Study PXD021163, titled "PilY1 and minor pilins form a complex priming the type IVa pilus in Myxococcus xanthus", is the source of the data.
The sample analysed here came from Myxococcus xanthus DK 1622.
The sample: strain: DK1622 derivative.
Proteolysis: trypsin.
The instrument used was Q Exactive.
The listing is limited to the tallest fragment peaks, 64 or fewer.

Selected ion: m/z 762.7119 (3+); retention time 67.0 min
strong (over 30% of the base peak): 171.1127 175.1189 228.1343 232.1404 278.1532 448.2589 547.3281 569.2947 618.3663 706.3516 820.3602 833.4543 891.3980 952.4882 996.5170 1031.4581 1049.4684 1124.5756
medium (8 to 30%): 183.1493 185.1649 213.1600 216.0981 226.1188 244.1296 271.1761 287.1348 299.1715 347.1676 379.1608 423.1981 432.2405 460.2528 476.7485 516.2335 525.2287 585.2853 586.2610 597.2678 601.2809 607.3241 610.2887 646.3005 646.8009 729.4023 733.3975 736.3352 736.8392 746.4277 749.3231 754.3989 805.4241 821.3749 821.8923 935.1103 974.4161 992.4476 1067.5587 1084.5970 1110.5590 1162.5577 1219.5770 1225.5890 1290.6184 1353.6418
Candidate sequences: {"VEGHYYAATGIGAYSQAVGIMK": "99%"}
Modifications: none
Elemental formula: C103H156N26O31S
Theoretical neutral mass: 2285.1151 Da
Error: -0.5 ppm
Backbone bonds with an ion: 16 of 21
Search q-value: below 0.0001
Source protein: Tetratricopeptide repeat protein (MXAN_2958, Q1D856)
Position in protein: 122-143
Taxon: Myxococcus xanthus
Order not fixed by the main ion series: V1-H4, G19-I20, M21-K22
What each peak is: 171.1127 int. GI, 216.0981 int. SQ, 226.1188 int. AAT-H2O, 228.1343 int. GIG, 244.1296 int. AAT, 278.1532 y2, 287.1348 int. SQA, 299.1715 int. QAV, 379.1608 int. YSQ, 423.1981 b4, 448.2589 y4, 516.2335 b10-H2O²⁺, 547.3281 y5, 586.2610 b5, 601.2809 b12-H2O²⁺, 610.2887 b12²⁺, 618.3663 y6, 729.4023 y7-NH3, 746.4277 y7, 749.3231 b6, 820.3602 b7, 833.4543 y8, 891.3980 b8, 992.4476 b9, 996.5170 y9, 1031.4581 b10-H2O, 1049.4684 b10, 1067.5587 y10, 1124.5756 y11, 1162.5577 b11, 1219.5770 b12, 1290.6184 b13